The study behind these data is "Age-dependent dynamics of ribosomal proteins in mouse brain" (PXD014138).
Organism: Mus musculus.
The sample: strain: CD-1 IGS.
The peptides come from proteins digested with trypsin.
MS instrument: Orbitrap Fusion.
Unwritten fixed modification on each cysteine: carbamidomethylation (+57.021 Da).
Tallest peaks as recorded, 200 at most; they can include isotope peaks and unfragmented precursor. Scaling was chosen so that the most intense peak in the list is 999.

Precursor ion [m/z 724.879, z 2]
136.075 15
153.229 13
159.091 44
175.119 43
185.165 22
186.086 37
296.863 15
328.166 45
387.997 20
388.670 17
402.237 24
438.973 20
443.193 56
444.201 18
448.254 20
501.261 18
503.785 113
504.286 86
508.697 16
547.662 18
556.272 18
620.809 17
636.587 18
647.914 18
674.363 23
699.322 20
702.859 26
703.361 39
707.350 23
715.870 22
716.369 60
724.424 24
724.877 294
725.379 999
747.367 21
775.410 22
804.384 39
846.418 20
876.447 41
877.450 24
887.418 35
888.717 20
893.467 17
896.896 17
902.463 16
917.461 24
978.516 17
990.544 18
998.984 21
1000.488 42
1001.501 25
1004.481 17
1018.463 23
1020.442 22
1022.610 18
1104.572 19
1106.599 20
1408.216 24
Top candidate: (fo)-LWDLTTGTTTRR (0.40)
Explained peaks:
ion	m/z
imm W	159.091
y1	175.119
b2	328.166
b3	443.193
y9²⁺	503.785
y9²⁺ 13C	504.286
b4	556.272
y6-NH3	674.363
precursor-H2O²⁺	715.870
precursor-NH3²⁺	716.369
precursor²⁺	724.877
y7-NH3	775.410
y8-NH3	876.447
y8-NH3 13C	877.450
y8	893.467
y10-NH3	1104.572